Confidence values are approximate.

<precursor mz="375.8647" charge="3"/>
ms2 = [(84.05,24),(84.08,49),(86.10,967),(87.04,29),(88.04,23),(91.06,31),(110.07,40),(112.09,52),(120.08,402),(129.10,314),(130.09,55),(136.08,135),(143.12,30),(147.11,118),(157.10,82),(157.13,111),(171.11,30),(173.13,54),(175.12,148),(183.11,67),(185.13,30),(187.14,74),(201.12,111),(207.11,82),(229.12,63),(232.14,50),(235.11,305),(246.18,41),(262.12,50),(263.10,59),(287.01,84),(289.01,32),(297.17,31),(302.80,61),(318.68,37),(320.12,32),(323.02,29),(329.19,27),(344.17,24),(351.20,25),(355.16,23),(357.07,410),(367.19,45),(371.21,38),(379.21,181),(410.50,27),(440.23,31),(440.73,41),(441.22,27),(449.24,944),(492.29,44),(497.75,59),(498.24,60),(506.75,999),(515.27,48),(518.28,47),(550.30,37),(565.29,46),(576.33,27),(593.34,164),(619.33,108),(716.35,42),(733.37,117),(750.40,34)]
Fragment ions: 86.10 (L/I immonium), 88.04 (D immonium), 112.09 (R-NH3 immonium), 120.08 (F immonium), 175.12 (y1), 201.12 (a2), 229.12 (b2), 232.14 (y2), 235.11 (internal-DF-CO), 262.12 (internal-FN), 263.10 (internal-DF), 318.68 (y5++), 367.19 (y6-NH3++), 371.21 (y3-NH3), 440.23 (y7-H2O++), 440.73 (y7-NH3++), 449.24 (y7++), 497.75 (y8-H2O++), 498.24 (y8-NH3++), 506.75 (y8++), 518.28 (y4-NH3), 619.33 (y5-NH3), 733.37 (y6-NH3), 750.40 (y6)
Peptide call: IDFNTFRGR
P(correct): 99%
Mods: none | Molecular formula: C50H76N16O14 | Mass error: -0.4 ppm | Matched intensity: 63% | Species: Mus musculus | Observed mass: 1124.572 Da | Order not fixed by the main ion series: T5-R7

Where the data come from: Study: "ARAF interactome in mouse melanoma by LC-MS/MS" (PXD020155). Taxon: Mus musculus. Experimental condition: strain: NRAS-mutated mouse melanoma cells; material: cultured melanoma cells; medium: HAM F-12 with 10% fetal bovine serum; extract: anti-ARAF immunoprecipitation, on-bead tryptic digest. The digest was prepared with trypsin. Acquisition details: instrument Q Exactive HF-X, fragmentation HCD.